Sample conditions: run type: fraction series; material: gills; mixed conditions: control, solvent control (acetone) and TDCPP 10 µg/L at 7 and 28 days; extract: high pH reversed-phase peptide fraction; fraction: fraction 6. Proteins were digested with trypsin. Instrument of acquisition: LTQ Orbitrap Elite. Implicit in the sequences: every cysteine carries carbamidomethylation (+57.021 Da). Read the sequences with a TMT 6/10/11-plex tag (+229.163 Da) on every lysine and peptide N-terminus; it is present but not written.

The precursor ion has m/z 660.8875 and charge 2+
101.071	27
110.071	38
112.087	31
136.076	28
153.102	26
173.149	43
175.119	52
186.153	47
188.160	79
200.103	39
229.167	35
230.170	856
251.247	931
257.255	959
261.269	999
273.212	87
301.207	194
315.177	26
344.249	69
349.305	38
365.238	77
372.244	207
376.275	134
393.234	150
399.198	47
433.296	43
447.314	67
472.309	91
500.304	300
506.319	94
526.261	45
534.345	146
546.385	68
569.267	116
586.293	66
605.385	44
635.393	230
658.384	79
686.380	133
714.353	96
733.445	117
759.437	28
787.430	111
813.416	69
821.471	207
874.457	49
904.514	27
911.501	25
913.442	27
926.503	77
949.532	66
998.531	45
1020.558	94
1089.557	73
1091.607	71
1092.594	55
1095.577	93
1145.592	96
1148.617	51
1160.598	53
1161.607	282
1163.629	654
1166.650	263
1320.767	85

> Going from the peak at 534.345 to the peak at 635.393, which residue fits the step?
The two peaks differ by 101.048; this matches threonine (T), residue mass 101.048.

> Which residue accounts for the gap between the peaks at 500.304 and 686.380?
The two peaks differ by 186.076; this matches tryptophan (W), residue mass 186.079.

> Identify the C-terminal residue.
K (lysine).

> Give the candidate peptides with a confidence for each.
AAQWTSAK
Confidence: 99%

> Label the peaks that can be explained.
101.071 immonium Q, 230.170 intact tag, 273.212 a1, 301.207 b1, 344.249 a2, 372.244 b2, 376.275 y1, 447.314 y2, 472.309 a3, 500.304 b3, 534.345 y3, 635.393 y4, 658.384 a4, 686.380 b4, 759.437 a5, 787.430 b5, 821.471 y5, 874.457 b6, 949.532 y6, 1320.767 precursor